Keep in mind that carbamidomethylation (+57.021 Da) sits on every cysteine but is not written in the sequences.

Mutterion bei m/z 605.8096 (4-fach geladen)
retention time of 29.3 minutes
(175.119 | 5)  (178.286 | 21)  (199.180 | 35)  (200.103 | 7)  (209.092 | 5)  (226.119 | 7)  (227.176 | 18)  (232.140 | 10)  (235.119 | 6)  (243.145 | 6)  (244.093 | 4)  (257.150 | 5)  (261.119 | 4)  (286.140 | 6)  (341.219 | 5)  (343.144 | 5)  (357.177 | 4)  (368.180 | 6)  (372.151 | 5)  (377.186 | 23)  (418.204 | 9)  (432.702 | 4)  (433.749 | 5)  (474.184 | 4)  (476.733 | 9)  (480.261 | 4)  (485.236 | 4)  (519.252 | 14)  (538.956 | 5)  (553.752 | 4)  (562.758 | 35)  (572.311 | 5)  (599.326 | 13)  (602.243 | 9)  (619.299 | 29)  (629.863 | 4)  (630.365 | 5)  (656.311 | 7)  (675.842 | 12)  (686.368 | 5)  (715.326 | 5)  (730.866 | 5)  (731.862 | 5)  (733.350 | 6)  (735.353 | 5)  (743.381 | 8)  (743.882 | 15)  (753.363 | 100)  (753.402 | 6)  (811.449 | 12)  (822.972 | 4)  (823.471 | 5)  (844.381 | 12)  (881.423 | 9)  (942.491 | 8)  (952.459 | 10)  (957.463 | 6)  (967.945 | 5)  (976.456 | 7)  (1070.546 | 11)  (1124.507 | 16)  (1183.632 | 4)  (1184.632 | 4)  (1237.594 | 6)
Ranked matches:
  ILNKPMNMQLLGDAQPHTGGER: very strong
Elemental formula: C102H170N32O32S2
Monoisotopic mass: 2419.2100 Da
Precursor error: -0.3 ppm
Bond coverage: 15 of 21
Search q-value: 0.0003
Order not fixed by the main ion series: P5-N7, G12-D13, G19-E21
Peak labels: 753.363 (y7), 562.758 (y11 2+), 199.180 (a2), 619.299 (y12 2+), 377.186 (y7 2+), 227.176 (b2), 1124.507 (y11), 519.252 (y5), 675.842 (y13 2+), 811.449 (b7), 1070.546 (b9), 952.459 (y9), 418.204 (y4), 881.423 (y8), 476.733 (y9 2+), 602.243 (int(PMNMQ)), 942.491 (b8), 656.311 (y6), 976.456 (y18 2+), 200.103 (int(AQ)), 226.119 (int(QP)), 1237.594 (y12), 368.180 (y7-H2O 2+), 243.145 (int(NK)), 286.140 (int(LGD)), 235.119 (int(PH)), 735.353 (y7-H2O), 175.119 (y1), 715.326 (int(PMNMQL)), 341.219 (b3), 967.945 (y18-NH3 2+), 372.151 (int(GDAQ)), 343.144 (int(PMN)), 730.866 (y14-H2O 2+), 244.093 (int(GDA)), 432.702 (y8-NH3 2+), 1184.632 (b10 isotope), 1183.632 (b10), 553.752 (y11-H2O 2+), 474.184 (int(PMNM)), 357.177 (int(LGDA))

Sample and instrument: The sample originates from Escherichia coli. Conditions of this sample: run type: fraction series; strain: K12; material: affinity pull-down eluate from cell lysate; genotype: SPA-tagged yacL; treatment: anti-FLAG pull-down, bait YacL; extract: sulfo-SDA crosslinked tryptic peptides, peptide size exclusion fraction; fraction: SEC fraction 08. Enzyme used for proteolysis: trypsin. The instrument was Orbitrap Fusion Lumos.